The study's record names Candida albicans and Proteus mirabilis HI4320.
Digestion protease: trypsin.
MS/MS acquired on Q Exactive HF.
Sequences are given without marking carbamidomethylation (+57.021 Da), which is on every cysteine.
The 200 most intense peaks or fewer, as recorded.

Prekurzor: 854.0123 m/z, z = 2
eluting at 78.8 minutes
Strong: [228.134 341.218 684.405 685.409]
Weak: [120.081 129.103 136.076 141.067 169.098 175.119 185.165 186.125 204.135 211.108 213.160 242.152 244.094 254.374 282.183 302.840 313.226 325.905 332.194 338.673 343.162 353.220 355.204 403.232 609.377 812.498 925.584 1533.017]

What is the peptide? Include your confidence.
* VQLVENVIKPALAQGK, almost certain

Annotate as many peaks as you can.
[(129.103, "y1-H2O"), (169.098, "internal-PA"), (185.165, "internal-LV-CO"), (186.125, "y2-H2O"), (204.135, "y2"), (211.108, "b2-NH3"), (213.160, "internal-LV"), (228.134, "b2"), (242.152, "internal-QL"), (244.094, "internal-EN"), (282.183, "internal-PAL"), (313.226, "a3"), (332.194, "y3"), (341.218, "b3"), (343.162, "internal-VEN"), (353.220, "internal-PALA"), (403.232, "y4"), (684.405, "y7"), (685.409, "y7 iso1"), (812.498, "y8"), (925.584, "y9")]

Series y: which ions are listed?
y2, y3, y4, y7, y8 and y9.

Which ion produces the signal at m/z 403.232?
The peak at m/z 403.232 belongs to y4, i.e. the last 4 residues (AQGK), charge 1+.

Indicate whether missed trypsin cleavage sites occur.
No site was missed.

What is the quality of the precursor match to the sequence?
Error +0.6 ppm vs. calculated m/z 854.0118.